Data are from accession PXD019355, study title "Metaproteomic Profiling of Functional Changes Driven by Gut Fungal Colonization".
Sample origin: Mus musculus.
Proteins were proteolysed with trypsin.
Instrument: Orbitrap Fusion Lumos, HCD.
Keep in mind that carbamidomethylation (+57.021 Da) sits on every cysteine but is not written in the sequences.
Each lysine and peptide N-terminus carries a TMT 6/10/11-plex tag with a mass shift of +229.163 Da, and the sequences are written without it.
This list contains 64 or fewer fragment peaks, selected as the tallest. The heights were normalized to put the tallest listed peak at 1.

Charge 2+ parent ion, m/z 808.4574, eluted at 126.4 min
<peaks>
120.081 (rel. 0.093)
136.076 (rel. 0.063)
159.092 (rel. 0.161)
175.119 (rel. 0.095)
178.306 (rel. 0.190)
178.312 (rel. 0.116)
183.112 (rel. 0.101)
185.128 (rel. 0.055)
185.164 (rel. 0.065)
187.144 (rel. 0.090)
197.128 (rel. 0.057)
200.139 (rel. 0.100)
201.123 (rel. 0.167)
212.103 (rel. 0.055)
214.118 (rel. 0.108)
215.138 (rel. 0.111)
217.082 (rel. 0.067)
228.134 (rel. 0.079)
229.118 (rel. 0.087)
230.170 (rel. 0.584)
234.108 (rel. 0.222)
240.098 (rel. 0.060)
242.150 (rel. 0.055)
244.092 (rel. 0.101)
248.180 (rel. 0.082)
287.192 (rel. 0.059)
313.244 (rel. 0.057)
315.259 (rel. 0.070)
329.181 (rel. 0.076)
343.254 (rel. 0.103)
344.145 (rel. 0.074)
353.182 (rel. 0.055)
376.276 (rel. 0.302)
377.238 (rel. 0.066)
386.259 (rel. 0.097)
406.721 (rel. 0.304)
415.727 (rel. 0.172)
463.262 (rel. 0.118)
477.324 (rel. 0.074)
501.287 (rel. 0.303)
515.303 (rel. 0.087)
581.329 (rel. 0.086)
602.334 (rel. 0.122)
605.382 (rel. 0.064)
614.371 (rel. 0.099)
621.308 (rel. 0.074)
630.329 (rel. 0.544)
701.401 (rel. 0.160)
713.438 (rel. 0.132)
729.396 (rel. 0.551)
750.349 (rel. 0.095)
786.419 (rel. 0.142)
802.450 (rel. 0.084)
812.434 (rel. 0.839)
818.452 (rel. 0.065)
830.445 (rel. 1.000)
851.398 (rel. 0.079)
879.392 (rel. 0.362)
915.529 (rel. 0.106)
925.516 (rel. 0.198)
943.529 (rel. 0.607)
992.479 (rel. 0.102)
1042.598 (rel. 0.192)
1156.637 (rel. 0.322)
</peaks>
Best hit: GVDEVTIVNILTN, 99%
Formula: C68[13C]4H123N16[15N]O24
Theoretical neutral mass: 1614.9031 Da
Mass error: -1.8 ppm
Explained intensity: 65%
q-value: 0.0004
Species: Mus musculus
Neutral mass: 1614.900 Da
Specificity: one end was not made by the enzyme
Order taken from the database: T12-N13
Ion assignments: 183.11 -> internal-VT-H2O | 187.14 -> internal-TI-CO | 197.13 -> internal-TI-H2O | 200.14 -> internal-NI-CO | 201.12 -> internal-VT | 214.12 -> internal-VN | 215.14 -> internal-TI | 217.08 -> y2-NH3 | 228.13 -> internal-NI | 229.12 -> internal-EV | 230.17 -> cleaved tag | 234.11 -> y2 | 287.19 -> b1 | 329.18 -> y3-H2O | 344.15 -> internal-VDE | 386.26 -> b2 | 501.29 -> b3 | 602.33 -> a4 | 630.33 -> b4 | 701.40 -> a5 | 729.40 -> b5 | 802.45 -> a6 | 812.43 -> b6-H2O | 830.45 -> b6 | 915.53 -> a7 | 925.52 -> b7-H2O | 943.53 -> b7 | 1042.60 -> b8 | 1156.64 -> b9